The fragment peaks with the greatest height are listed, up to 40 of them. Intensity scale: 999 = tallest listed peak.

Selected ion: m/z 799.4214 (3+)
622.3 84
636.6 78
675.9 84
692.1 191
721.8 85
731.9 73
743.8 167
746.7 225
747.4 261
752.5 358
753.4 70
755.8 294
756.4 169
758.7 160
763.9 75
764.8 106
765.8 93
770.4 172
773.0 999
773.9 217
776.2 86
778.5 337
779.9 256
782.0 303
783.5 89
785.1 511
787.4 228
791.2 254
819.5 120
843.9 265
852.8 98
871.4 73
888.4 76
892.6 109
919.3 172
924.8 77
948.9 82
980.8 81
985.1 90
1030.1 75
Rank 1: TDIVAGSTIDQAVNATFAALVYR 60%; or anything else 40%
Assignments:
622.3 84 ?
636.6 78 b13++
675.9 84 ?
692.1 191 ?
721.8 85 ?
731.9 73 ?
743.8 167 ?
746.7 225 ?
747.4 261 ?
752.5 358 ?
753.4 70 ?
755.8 294 ?
756.4 169 ?
758.7 160 ?
763.9 75 ?
764.8 106 ?
765.8 93 ?
770.4 172 y14++ or b16-H2O++
773.0 999 ?
773.9 217 ?
776.2 86 ?
778.5 337 ?
779.9 256 ?
782.0 303 ?
783.5 89 ?
785.1 511 ?
787.4 228 ?
791.2 254 ?
819.5 120 ?
843.9 265 ?
852.8 98 ?
871.4 73 ?
888.4 76 b18++
892.6 109 ?
919.3 172 ?
924.8 77 ?
948.9 82 y18++
980.8 81 b20++
985.1 90 ?
1030.1 75 b21++

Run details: Protein cleavage by trypsin. The fragments were produced by CID. MS2 resolution: low (0.5 m/z tolerance).